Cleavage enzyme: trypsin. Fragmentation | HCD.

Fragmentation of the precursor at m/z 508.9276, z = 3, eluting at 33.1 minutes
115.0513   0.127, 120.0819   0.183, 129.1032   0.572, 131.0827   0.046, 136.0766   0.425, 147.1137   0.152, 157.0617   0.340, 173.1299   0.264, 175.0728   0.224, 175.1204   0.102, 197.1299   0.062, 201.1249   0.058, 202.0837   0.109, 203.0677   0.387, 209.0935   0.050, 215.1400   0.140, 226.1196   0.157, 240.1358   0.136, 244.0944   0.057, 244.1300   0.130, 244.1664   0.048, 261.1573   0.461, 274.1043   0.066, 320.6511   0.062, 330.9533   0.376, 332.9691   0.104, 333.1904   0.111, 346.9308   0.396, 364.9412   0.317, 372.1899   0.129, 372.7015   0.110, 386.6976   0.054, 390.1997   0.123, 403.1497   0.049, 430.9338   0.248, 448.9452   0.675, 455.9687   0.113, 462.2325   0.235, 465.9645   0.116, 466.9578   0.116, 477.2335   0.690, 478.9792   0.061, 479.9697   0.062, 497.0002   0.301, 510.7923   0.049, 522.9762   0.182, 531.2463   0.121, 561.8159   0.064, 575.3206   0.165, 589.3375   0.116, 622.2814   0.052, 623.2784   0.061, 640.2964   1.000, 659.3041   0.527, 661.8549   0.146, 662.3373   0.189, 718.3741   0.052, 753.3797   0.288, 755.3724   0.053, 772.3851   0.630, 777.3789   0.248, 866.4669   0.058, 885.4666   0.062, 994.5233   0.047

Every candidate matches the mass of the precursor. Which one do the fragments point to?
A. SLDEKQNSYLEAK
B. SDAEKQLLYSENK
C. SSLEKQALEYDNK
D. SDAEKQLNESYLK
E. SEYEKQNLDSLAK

Selected: B, SDAEKQLLYSENK. Ion types: b and y; matched: 2 for A, 20 for B, 5 for C, 13 for D and 1 for E.

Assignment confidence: confident
Interpreted peaks:
m/z 129.1032: y1-H2O
m/z 131.0827: y2^2+
m/z 136.0766: immonium Y
m/z 147.1137: y1
m/z 175.0728: a2
m/z 203.0677: b2
m/z 244.0944: EN internal
m/z 244.1300: y2-NH3
m/z 261.1573: y2
m/z 274.1043: b3
m/z 320.6511: y5^2+
m/z 372.1899: y3-H2O
m/z 386.6976: b7^2+
m/z 390.1997: y3
m/z 403.1497: b4
m/z 477.2335: y4
m/z 531.2463: b5
m/z 561.8159: y9^2+
m/z 622.2814: y5-H2O
m/z 623.2784: y5-NH3
m/z 640.2964: y5
m/z 659.3041: b6
m/z 661.8549: y11^2+
m/z 753.3797: y6
m/z 755.3724: b7-NH3
m/z 772.3851: b7
m/z 866.4669: y7
m/z 885.4666: b8
m/z 994.5233: y8